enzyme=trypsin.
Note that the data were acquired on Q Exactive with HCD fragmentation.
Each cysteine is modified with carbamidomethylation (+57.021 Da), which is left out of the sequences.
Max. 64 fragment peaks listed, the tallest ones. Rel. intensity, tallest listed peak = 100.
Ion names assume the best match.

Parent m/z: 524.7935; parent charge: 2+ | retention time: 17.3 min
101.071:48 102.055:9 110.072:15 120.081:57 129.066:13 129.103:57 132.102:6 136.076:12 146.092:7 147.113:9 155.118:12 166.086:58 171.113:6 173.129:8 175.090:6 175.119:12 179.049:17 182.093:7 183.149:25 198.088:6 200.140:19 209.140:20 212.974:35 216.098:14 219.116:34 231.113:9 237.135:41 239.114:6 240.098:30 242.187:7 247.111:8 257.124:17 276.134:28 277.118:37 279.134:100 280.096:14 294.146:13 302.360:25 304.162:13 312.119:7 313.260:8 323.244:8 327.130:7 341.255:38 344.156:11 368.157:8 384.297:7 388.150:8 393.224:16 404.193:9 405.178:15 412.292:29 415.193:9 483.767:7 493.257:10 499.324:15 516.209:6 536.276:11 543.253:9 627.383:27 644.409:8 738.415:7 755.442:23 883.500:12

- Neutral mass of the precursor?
  That works out to 1047.572 Da: (m/z − 1.00728) × 2.

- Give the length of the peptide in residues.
  The peptide has 9 residues.

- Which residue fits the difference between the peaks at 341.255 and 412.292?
  With a residue mass of 71.037, alanine (A) matches the gap of 71.037.

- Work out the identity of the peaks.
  {"166.086": "y1", "294.146": "y2", "242.187": "b2", "341.255": "b3", "412.292": "b4", "499.324": "b5", "627.383": "b6", "755.442": "b7", "883.500": "b8", "276.134": "y2-H2O", "277.118": "y2-NH3", "404.193": "y3-H2O", "405.178": "y3-NH3", "323.244": "b3-H2O", "738.415": "b7-NH3", "313.260": "a3", "384.297": "a4", "344.156": "int. SQQ", "415.193": "int. ASQQ", "101.071": "Imm-Q", "120.081": "Imm-F"}

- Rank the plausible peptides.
  KIVASQQQF [99%]

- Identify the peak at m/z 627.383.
  It is b6 at m/z 627.383: the first 6 residues (KIVASQ), charge 1+.